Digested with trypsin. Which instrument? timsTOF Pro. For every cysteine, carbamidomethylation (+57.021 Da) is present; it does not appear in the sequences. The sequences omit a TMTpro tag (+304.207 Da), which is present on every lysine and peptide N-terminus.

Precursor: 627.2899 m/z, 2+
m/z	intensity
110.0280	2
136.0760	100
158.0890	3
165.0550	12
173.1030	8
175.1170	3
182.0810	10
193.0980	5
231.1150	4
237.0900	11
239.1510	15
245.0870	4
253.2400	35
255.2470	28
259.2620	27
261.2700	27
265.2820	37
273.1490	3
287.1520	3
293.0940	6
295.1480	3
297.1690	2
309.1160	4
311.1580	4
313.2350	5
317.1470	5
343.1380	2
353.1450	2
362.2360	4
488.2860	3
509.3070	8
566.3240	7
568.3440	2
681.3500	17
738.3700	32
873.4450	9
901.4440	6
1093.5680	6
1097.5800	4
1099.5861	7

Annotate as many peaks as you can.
{"136.0760": "imm. Y", "182.0810": "y1", "353.1450": "y3", "362.2360": "b1", "509.3070": "b2", "566.3240": "b3", "681.3500": "b4", "738.3700": "b5", "873.4450": "a6", "901.4440": "b6"}

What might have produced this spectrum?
{"GFGDGYNGY": "99%"}

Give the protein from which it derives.
Heterogeneous nuclear ribonucleoproteins A2/B1 (Hnrnpa2b1, A0A8C2MXI6), residues 239 to 247 (other genes whose proteins hold it: 1).

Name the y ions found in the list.
y1 and y3.

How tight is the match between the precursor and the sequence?
Against the calculated m/z of 627.2915, the error is -2.6 ppm.

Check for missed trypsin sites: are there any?
Zero missed sites.